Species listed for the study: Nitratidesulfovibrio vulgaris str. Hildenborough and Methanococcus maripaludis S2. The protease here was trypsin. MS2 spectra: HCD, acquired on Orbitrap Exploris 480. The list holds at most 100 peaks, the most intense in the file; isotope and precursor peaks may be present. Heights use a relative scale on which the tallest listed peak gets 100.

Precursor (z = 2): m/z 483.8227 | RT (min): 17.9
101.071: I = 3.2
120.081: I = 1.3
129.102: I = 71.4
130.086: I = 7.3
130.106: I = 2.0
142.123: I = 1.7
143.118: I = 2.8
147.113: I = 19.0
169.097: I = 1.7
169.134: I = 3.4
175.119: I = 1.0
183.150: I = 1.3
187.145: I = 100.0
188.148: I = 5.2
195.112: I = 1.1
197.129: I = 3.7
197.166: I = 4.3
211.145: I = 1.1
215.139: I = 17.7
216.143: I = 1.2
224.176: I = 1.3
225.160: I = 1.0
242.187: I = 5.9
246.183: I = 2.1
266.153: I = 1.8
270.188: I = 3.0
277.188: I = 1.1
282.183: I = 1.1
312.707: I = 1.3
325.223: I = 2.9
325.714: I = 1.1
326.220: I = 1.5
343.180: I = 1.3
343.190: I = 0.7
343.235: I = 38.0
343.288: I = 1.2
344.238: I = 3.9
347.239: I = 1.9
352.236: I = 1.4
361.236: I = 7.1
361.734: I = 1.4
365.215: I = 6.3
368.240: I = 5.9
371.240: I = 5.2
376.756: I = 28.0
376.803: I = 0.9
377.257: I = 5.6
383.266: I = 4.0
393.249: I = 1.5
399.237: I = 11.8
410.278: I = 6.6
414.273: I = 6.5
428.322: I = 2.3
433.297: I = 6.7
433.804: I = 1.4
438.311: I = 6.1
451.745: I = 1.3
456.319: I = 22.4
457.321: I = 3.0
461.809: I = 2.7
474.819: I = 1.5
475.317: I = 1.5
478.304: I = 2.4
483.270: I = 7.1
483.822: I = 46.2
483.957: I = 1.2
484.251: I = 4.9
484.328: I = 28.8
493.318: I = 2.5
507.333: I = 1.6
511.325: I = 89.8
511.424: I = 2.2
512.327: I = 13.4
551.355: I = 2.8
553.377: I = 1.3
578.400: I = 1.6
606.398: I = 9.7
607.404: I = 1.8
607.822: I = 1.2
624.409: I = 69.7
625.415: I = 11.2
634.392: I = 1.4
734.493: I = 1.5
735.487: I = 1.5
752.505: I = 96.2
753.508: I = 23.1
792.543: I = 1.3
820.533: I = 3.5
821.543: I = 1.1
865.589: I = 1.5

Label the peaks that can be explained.
mz,ion
129.10,y1-H2O
130.09,y1-NH3
130.11,y1-H2O isotope
147.11,y1
169.10,internal-PA
183.15,internal-LP-CO
187.15,a2
188.15,a2 isotope
197.13,b2-H2O
211.15,internal-LP
215.14,b2
216.14,b2 isotope
242.19,internal-IK
246.18,y2
266.15,internal-PAP
277.19,b5²⁺
282.18,internal-LPA
312.71,b6²⁺
325.22,b3-H2O
343.24,b3
344.24,b3 isotope
361.24,b7²⁺
361.73,b7²⁺ isotope
368.24,y7-NH3²⁺
376.76,y7²⁺
377.26,y7²⁺ isotope
410.28,internal-KLPA
414.27,y4
428.32,a4
433.30,y8²⁺
438.31,b4-H2O
456.32,b4
457.32,b4 isotope
474.82,p-H2O²⁺
475.32,p-H2O²⁺ isotope
483.82,p²⁺
484.33,p²⁺ isotope
511.33,y5
512.33,y5 isotope
553.38,b5
606.40,b6-H2O
607.40,b6-H2O isotope
624.41,b6
625.42,b6 isotope
752.51,y7
753.51,y7 isotope
820.53,b8
821.54,b8 isotope
865.59,y8

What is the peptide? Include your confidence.
TIKLPAPVK [0.99]